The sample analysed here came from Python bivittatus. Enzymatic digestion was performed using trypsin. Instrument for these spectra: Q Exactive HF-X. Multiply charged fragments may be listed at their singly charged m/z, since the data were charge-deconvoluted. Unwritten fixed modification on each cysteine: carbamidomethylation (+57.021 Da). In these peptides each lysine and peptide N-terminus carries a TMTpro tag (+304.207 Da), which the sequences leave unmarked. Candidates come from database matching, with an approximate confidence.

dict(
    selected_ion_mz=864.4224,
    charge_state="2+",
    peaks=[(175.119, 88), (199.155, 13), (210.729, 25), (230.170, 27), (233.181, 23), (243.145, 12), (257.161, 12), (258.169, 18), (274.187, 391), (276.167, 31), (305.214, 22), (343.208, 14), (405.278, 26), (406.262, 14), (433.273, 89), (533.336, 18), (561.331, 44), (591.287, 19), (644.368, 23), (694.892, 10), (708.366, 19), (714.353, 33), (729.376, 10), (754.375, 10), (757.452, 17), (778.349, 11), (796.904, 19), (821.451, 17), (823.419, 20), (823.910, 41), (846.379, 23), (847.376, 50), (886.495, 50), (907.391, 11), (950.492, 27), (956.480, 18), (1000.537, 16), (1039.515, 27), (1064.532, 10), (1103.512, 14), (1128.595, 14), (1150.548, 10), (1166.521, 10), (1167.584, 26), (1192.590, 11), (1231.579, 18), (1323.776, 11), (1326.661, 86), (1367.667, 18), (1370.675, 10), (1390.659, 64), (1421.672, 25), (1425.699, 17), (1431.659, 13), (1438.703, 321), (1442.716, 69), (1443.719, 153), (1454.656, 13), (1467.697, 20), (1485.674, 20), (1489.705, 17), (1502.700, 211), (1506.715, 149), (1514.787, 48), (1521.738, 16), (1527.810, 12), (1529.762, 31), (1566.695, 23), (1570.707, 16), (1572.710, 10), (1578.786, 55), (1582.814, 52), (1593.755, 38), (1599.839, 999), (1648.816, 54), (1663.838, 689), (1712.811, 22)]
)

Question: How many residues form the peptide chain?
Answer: Length: 11 residues.

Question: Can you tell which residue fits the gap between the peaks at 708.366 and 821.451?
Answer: With a residue mass of 113.084, leucine or isoleucine (L/I) matches the gap of 113.085.

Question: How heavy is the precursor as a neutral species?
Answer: 1726.830 Da, i.e. (m/z − 1.00728) × 2.

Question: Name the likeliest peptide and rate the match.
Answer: QQM(ox)LENQM(ox)DVR, 99%

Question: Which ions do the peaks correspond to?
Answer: y1 175.119 | y2 274.187 | y6 778.349 | y7 907.391 | b1 433.273 | b2 561.331 | b3 708.366 | b4 821.451 | b5 950.492 | b6 1064.532 | b7 1192.590 | b9 1454.656 | y2-NH3 257.161 | y6-CH4SO 714.353 | y8-CH4SO 956.480 | y9-CH4SO 1103.512 | y10-CH4SO 1231.579 | b3-CH4SO 644.368 | b4-CH4SO 757.452 | b5-CH4SO 886.495 | b6-CH4SO 1000.537 | b7-CH4SO 1128.595 | b9-CH4SO 1390.659 | a1 405.278 | a2 533.336 | cleaved tag 305.214

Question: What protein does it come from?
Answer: Spectrin beta chain (LOC103066834, A0A9F2N7W4), residues 1422 to 1432.

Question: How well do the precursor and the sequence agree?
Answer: The calculated m/z is 864.4224, so the error is 0.0 ppm.

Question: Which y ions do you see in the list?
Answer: y1, y2, y6 and y7.